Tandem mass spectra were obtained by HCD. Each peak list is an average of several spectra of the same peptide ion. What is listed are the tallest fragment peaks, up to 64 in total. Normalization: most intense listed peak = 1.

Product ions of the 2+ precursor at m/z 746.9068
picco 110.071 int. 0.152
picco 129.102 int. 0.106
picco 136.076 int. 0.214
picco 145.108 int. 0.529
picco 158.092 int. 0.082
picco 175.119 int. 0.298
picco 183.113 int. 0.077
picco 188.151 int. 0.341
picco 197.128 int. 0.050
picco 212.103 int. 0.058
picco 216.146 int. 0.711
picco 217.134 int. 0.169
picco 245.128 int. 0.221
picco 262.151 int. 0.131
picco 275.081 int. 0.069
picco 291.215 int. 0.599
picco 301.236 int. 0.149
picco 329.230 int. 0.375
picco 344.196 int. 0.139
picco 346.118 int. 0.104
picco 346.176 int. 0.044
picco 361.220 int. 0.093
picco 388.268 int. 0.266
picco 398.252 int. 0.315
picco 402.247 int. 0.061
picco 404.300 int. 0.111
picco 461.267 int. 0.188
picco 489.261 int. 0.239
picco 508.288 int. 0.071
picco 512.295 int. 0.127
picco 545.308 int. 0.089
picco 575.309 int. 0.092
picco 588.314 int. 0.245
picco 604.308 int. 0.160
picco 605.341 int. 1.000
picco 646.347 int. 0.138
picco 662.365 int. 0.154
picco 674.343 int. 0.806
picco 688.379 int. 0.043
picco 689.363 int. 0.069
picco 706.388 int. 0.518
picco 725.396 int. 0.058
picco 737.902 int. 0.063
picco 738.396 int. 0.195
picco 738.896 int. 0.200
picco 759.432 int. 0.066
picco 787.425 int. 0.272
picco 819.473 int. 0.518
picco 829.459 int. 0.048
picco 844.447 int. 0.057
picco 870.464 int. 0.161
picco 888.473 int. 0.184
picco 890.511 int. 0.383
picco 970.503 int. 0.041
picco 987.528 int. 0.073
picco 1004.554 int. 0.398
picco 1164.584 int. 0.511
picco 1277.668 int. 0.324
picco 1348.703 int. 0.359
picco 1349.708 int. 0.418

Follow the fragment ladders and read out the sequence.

Given a precursor m/z of 746.9068 and a charge of 2+, the neutral mass equals 1491.799 Da.

From a start of water plus a proton (19.018), the y ions read from the C-terminal end:
y1 175.119: +156.101 = R
y2 262.151: +87.032 = S
y3 361.220: +99.069 = V
y4 508.288: +147.068 = F
y5 605.341: +97.053 = P
y6 706.388: +101.047 = T
y7 819.473: +113.085 = L/I
y8 890.511: +71.038 = A
y9 1004.554: +114.043 = N
y 1164.584: +160.030 = possibly C + G
y 1277.668: +113.084 = L/I
The whole peptide (MH+) lies 215.14 above the last y ion, matching A with the terminal +144.10

b ladder, read from the N-terminal end, beginning with a proton (1.007):
b1 216.146: +215.139 = A with the terminal +144.10
b2 329.230: +113.084 = L/I
b 489.261: +160.031 = possibly C + G
b 674.343: +185.082 = possibly A + N, or G + Q
b 787.425: +113.082 = L/I
b 888.473: +101.048 = T

These steps get as far as [iTRAQ4plex]-AL[gap 160.031]NALTPFVSR, leaving the gaps open. Leu and Ile weigh the same, so both are written L.

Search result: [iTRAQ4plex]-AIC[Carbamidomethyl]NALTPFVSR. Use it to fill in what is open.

Gap 160.031 -> C[Carbamidomethyl] (160.031)
The whole peptide comes to 1491.799 Da, against 1491.799 measured.

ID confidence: very high
Assignments:
mz,ion
175.119,y1
262.151,y2
361.220,y3
508.288,y4
605.341,y5
706.388,y6
819.473,y7
890.511,y8
1004.554,y9
1164.584,y10
1277.668,y11
216.146,b1
329.230,b2
489.261,b3
674.343,b5
787.425,b6
888.473,b7
158.092,y1-NH3
344.196,y3-NH3
588.314,y5-NH3
688.379,y6-H2O
689.363,y6-NH3
987.528,y9-NH3
870.464,b7-H2O
188.151,a1
301.236,a2
461.267,a3
646.347,a5
759.432,a6
737.902,precursor-H2O^2
738.396,precursor-NH3^2
217.134,internal-PF-CO
245.128,internal-PF
275.081,internal-C[Carbamidomethyl]N
346.118,internal-C[Carbamidomethyl]NA
346.176,internal-TPF
145.108,tag ion
738.896,precursor-NH3^2+i